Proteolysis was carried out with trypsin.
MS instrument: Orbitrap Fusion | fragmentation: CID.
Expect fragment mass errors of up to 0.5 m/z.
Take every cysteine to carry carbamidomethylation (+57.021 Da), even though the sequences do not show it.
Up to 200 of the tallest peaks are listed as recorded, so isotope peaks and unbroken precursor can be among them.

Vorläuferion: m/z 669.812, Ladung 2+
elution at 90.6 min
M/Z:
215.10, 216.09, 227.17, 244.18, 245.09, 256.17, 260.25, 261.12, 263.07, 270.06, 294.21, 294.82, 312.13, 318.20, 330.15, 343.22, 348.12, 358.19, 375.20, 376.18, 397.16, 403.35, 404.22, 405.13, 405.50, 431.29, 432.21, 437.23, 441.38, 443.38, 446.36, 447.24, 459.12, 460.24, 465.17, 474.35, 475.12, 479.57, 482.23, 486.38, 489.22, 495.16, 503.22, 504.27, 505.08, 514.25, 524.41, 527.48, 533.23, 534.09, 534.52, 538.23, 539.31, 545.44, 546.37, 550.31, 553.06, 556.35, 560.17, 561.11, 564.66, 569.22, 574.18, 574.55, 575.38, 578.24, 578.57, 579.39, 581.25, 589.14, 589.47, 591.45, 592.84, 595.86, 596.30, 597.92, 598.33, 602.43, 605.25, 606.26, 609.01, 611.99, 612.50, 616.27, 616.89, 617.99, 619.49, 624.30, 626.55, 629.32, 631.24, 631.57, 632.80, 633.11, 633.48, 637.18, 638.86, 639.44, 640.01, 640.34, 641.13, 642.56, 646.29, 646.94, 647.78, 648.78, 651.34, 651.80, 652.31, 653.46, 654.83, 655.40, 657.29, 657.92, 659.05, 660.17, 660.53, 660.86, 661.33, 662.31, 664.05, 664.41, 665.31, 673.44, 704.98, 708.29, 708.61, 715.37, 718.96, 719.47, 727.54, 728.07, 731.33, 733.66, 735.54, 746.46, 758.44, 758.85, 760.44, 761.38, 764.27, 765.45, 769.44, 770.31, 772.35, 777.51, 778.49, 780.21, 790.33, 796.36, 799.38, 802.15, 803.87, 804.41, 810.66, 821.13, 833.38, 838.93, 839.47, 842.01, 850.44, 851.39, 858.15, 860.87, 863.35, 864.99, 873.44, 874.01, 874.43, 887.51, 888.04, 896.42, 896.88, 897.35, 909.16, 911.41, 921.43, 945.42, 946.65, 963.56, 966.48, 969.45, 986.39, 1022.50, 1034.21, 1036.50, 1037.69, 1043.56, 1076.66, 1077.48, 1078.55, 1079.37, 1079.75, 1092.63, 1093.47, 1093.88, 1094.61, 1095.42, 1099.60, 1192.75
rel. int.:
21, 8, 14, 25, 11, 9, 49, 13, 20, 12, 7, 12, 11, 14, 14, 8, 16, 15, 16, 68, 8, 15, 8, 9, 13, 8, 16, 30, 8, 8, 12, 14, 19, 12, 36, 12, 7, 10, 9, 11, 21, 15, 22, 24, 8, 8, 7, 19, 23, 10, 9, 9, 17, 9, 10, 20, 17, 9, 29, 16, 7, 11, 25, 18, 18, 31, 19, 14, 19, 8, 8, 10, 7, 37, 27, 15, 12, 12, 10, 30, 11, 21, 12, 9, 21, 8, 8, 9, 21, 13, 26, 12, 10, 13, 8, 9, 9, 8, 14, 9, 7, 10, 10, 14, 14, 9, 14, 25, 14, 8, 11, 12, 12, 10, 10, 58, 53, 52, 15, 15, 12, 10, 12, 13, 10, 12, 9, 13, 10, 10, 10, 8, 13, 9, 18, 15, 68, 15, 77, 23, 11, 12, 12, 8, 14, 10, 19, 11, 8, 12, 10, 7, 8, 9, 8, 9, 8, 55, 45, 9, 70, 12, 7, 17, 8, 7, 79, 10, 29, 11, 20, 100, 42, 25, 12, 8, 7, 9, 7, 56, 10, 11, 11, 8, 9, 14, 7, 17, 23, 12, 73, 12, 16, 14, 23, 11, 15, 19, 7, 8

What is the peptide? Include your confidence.
M[+15.9949]DLIDEFTNPK - high

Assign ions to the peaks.
244.18 y2+; 263.07 b2+; 348.12 a3+; 358.19 y3+ or b3-H2O+; 376.18 b3+; 441.38 y4-H2O+; 489.22 b4+; 606.26 y5+; 660.53 precursor-H2O++; 715.37 b6-H2O+; 735.54 y6+; 850.44 y7+; 851.39 y7+ isotope; 963.56 y8+; 1076.66 y9+; 1095.42 b9+

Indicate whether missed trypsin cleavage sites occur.
None present.

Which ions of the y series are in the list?
y2, y5, y6, y7, y8 and y9.